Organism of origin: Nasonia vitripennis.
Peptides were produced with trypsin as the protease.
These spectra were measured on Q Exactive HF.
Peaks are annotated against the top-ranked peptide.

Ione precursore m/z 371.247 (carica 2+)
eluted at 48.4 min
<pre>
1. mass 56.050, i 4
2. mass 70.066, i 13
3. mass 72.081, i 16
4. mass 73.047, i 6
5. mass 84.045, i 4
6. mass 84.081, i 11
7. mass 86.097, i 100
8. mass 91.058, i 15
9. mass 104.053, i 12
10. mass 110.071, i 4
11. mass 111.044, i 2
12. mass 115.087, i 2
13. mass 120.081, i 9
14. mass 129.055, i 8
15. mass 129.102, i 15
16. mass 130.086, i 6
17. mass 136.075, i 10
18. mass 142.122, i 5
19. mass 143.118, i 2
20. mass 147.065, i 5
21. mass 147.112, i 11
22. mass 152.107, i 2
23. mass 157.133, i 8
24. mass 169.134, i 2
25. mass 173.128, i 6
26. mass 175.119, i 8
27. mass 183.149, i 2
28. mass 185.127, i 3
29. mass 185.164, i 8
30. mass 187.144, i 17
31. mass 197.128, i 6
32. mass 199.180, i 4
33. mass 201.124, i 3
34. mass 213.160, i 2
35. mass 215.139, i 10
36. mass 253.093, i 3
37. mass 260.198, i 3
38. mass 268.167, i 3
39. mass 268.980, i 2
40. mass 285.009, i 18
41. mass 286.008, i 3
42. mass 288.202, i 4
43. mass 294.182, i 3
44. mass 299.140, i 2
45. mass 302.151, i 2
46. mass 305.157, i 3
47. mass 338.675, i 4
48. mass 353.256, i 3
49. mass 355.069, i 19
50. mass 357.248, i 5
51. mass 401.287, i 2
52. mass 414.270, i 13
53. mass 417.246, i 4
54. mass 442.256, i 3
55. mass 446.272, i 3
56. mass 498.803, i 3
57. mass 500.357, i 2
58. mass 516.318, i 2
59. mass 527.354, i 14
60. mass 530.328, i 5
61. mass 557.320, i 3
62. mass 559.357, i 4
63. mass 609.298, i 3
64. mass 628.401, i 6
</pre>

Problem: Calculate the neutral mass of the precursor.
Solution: From (m/z − 1.00728) × 2 we get 740.479 Da.

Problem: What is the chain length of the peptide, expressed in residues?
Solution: Residues: 7.

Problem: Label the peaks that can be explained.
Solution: y1 at 147.11, y2 at 260.20, y3 at 357.25, y4 at 414.27, y5 at 527.35, y6 at 628.40, b2 at 215.14, y1-18 at 129.10, y1-17 at 130.09, b2-18 at 197.13, a2 at 187.14, int(IGP) at 268.17, immonium P at 70.07, immonium K-17 at 84.08, immonium L/I at 86.10

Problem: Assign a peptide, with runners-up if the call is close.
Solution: LTIGPLK, probability 0.99